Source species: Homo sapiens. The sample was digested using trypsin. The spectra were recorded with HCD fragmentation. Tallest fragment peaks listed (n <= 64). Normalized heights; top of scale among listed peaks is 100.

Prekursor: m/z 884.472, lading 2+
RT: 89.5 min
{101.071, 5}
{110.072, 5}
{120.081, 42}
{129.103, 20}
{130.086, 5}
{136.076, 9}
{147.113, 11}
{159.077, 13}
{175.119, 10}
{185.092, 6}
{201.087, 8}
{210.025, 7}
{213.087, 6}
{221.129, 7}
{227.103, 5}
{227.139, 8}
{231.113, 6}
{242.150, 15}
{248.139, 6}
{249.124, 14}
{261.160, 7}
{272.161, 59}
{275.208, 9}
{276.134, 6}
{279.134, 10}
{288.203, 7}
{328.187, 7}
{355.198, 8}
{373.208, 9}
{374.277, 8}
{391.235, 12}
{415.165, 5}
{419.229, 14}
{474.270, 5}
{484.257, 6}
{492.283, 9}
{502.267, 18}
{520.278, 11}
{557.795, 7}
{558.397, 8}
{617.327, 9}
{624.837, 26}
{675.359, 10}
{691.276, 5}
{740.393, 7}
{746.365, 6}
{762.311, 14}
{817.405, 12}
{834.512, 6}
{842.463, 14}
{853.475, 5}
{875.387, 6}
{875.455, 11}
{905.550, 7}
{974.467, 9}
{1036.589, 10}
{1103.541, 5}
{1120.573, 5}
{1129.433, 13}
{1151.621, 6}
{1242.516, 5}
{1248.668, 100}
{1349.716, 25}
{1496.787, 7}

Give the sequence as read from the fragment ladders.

Neutral precursor mass: 1766.929 Da, from m/z 884.472 at charge 2+.

The y series is read from the C-terminus and starts from water plus a proton (19.018):
y1 147.113: +128.095 = K
y2 275.208: +128.095 = K
y3 374.277: +99.069 = V
y5 558.397: +184.120 = a gap consistent with A + L/I
y7 834.512: +276.115 = a gap consistent with E + F
y8 905.550: +71.038 = A
y9 1036.589: +131.039 = M
y10 1151.621: +115.032 = D
y11 1248.668: +97.047 = P
y12 1349.716: +101.048 = T
y13 1496.787: +147.071 = F
From the last y ion up to MH+: 271.15 = a gap, left open

Start at 1.007 (a proton) and follow the b series from the N-terminus:
b2 159.077: +158.070 = a gap consistent with A + S, or G + T
b3 272.161: +113.084 = L/I
b4 419.229: +147.068 = F
b5 520.278: +101.049 = T
b6 617.327: +97.049 = P

That gives {158.070}LFTPDMA{276.115}{184.120}VKK; these steps do not settle the rest. L stands for leucine or isoleucine, which have the same mass.

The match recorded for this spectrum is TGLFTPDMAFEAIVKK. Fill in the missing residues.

The gap of 158.070 is TG, calculated 158.069.
The gap of 276.115 is FE, calculated 276.111.
The gap of 184.120 is AI, calculated 184.121.
Total: 1766.928 Da calculated, 1766.929 Da from the precursor.

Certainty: 99%
Annotation: y11 = 1248.668, b3 = 272.161, Imm-F = 120.081, y11^2 = 624.837, y12 = 1349.716, y1-H2O = 129.103, b5-H2O = 502.267, b4 = 419.229, int(FT) = 249.124, b2 = 159.077, a4 = 391.235, b5 = 520.278, y1 = 147.113, y12^2 = 675.359, y9 = 1036.589, a5 = 492.283, y2 = 275.208, b6 = 617.327, y3 = 374.277, y5 = 558.397, int(EA) = 201.087, y8 = 905.550, int(FT-CO) = 221.129, y13 = 1496.787, int(LF) = 261.160, int(FT-H2O) = 231.113, y10 = 1151.621, int(PD) = 213.087, int(PD-CO) = 185.092, y7 = 834.512, int(PDMA) = 415.165, y1-NH3 = 130.086, int(PDMAFE) = 691.276